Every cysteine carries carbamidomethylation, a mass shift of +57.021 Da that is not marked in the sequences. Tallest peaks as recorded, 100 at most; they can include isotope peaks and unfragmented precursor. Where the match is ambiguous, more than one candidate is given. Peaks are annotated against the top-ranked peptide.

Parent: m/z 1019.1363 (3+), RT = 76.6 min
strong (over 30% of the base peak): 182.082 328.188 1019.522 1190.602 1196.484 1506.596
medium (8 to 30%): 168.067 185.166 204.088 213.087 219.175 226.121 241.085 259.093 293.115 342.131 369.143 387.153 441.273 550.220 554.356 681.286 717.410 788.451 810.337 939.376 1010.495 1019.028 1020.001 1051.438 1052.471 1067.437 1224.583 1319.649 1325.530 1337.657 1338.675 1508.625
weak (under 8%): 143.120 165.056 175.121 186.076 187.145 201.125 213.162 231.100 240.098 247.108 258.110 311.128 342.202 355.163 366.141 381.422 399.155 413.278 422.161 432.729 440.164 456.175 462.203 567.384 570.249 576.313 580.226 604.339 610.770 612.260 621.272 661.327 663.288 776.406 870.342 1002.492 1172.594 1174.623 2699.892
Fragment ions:
182.082  y1
185.166  a2
213.087  PD internal
213.162  b2
226.121  PQ internal
231.100  EE-CO internal
240.098  QE-H2O internal
258.110  QE internal
259.093  EE internal
293.115  y2-H2O
311.128  y2
328.188  b3
342.131  PDE internal
342.202  DIL internal
355.163  PQE internal
369.143  QEE-H2O internal
387.153  QEE internal
399.155  PDEG internal
413.278  a4
422.161  y3-H2O
440.164  y3
441.273  b4
456.175  PDEGG internal
550.220  y4-H2O
554.356  b5
717.410  b6
788.451  b7
1051.438  y8
1172.594  b11-H2O
1190.602  b11
1319.649  b12-H2O
1337.657  b12
1506.596  y13
Candidate: IVDILYATDEGFVIPDEGGPQEEQEEY [confident]
Modifications: none; Calculated monoisotopic mass: 3054.3870 Da; Precursor error: +0.0 ppm; Bond coverage: 13 of 26; Neutral mass: 3054.387 Da; Stretches of unproven order: I1-V2, T8-G11, V13-I14, P15-G19, P20-Q24

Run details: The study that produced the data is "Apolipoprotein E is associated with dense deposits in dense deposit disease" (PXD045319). Species sampled: Homo sapiens. Recorded for this sample: material: laser-microdissected glomeruli (FFPE kidney biopsy); clinical group: dense deposit disease. Proteins were subjected to digestion with trypsin.